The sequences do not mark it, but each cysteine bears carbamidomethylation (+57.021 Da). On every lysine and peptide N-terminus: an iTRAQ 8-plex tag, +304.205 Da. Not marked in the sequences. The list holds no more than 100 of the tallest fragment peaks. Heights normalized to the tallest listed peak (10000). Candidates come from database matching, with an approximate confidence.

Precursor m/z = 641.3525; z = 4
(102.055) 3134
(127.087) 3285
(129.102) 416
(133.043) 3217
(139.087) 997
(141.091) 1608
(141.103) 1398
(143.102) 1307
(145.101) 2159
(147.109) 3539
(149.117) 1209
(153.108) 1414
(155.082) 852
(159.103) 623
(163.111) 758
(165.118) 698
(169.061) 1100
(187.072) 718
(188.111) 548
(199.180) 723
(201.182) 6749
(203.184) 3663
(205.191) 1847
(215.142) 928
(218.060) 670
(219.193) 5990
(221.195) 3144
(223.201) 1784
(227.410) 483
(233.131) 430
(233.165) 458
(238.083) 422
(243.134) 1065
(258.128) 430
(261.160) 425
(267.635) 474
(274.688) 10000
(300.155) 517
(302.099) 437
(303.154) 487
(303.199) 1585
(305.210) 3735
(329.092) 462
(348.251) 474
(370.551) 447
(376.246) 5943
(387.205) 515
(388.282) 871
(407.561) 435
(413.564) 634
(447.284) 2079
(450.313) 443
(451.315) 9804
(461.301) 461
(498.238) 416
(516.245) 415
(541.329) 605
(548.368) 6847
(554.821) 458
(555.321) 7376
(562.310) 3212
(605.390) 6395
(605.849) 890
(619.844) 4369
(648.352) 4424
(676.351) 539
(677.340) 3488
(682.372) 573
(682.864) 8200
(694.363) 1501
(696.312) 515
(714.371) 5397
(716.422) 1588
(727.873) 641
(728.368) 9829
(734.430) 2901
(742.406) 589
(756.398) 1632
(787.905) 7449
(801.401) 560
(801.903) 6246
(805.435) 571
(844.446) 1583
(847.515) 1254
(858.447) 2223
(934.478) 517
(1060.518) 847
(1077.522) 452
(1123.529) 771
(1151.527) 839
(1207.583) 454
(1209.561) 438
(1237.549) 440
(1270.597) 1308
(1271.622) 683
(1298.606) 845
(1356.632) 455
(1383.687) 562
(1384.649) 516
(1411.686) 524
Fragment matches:
451.32	y1 +K
548.37	y2 +P
274.69	y2++
605.39	y3 +G
303.20	y3++
734.43	y4 +E
847.52	y5 +L
376.25	b1 +A
447.28	b2 +A
562.31	b3 +D
677.34	b4 +D
555.32	b5++ +K
619.84	b6++ +E
648.35	b7++ +G
728.37	b8++ +C
801.90	b9++ +F
858.45	b10++ +L
716.42	y4-H2O
348.25	a1
127.09	int. GP-CO
155.08	int. GP
187.07	int. AD
218.06	int. GC
233.17	int. FL-CO
243.13	int. LE
261.16	int. FL
300.16	int. LEG
302.10	int. ADD
102.06	imm E
133.04	imm C(cam)
305.21	intact tag
Peptide: AADDKEGCFLLEGPK - 99%
Chemical formula: C92[13C]21H184N27[15N]3O34S
Calculated mass: 2561.3928 Da
Error: -4.6 ppm
Share of listed intensity explained: 54%
Bonds covered: 14 of 14
Observed mass: 2561.381 Da
Termini: one end was not made by the enzyme
Residues whose order the peaks leave open: none

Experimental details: Sample origin: Capra hircus. Conditions of this sample: strain: Anhui white goat; material: ovary; itraq mix: prepubertal and pubertal ovaries. The proteins had been digested by trypsin. Analysis was carried out on Q Exactive HF.